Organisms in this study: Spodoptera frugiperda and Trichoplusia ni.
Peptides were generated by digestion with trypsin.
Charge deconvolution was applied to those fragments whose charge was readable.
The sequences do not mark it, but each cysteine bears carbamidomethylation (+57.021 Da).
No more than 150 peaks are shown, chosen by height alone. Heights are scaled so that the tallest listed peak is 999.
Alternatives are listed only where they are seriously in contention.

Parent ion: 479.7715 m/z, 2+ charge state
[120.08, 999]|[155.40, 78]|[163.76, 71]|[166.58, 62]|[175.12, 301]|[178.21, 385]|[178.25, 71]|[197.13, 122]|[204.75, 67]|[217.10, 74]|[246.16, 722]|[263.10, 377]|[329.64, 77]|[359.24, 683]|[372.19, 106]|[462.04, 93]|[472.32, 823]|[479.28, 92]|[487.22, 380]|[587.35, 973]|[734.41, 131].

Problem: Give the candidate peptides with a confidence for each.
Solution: [Gln->pyro-Glu]-QLFDLIAR
Probability: 99%

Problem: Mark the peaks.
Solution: 120.08: immonium F; 175.12: y1; 197.13: a2; 246.16: y2; 263.10: int FD; 359.24: y3; 372.19: b3; 472.32: y4; 487.22: b4; 587.35: y5; 734.41: y6

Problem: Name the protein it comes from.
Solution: SFRICE_009309 (SFRICE_009309, A0A2H1VHB1, Spodoptera frugiperda), residues 1743 to 1750; it is shared, with other genes numbering 2.

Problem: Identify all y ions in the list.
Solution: y1, y2, y3, y4, y5 and y6.